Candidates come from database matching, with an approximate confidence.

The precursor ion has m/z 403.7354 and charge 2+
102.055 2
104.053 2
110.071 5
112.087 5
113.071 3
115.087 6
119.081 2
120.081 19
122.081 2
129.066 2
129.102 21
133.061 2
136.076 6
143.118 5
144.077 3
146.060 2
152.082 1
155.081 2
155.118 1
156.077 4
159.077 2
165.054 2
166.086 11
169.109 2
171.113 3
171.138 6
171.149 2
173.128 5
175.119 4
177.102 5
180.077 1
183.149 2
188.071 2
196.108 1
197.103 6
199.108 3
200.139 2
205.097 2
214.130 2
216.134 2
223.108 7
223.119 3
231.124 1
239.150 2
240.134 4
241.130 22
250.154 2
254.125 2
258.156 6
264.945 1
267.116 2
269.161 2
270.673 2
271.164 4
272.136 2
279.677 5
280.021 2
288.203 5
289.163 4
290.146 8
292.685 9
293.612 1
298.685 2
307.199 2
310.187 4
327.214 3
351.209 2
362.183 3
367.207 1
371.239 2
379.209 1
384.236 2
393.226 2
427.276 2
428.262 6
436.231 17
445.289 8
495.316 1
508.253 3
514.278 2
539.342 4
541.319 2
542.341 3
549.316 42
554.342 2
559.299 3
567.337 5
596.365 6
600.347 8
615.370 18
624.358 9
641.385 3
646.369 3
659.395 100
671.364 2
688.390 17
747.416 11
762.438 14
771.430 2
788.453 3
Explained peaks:
ion	m/z
y5	549.32
b2-NH3	241.13
F immonium	120.08
y6-NH3	688.39
y4	436.23
y1	166.09
b5++	292.69
b6-NH3	624.36
y2	223.11
b2	258.16
b4	428.26
b5-NH3	567.34
R-NH3 immonium	112.09
y3-NH3	362.18
int RLG	327.21
b6	641.39
int LGRG	384.24
b3	371.24
y2-H2O	205.10
y3	379.21
Putative IDs: {"TRLGRGF": 0.99}
Mods: none | Chemical formula: C35H59N13O9 | Error: +0.5 ppm | Bonds covered: 5 of 6 | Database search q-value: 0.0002 | Protein match: Large ribosomal subunit protein eL13 (rpl-13, P91128) | Residues: 70-76

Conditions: Species of origin: Caenorhabditis elegans. The sample: strain: syp-4::ha(ie29); gfp::cosa-1(meIs8); genotype: HA-tagged SYP-4, GFP-tagged COSA-1; material: meiotic nuclei from germline; time: young adult (48 hours after L1); medium: peptone-enriched nematode growth medium with E. coli OP50; treatment: bait: anti-HA antibody (SYP-4::HA); extract: anti-HA immunoprecipitation, in-gel digestion. Digestion: chymotrypsin.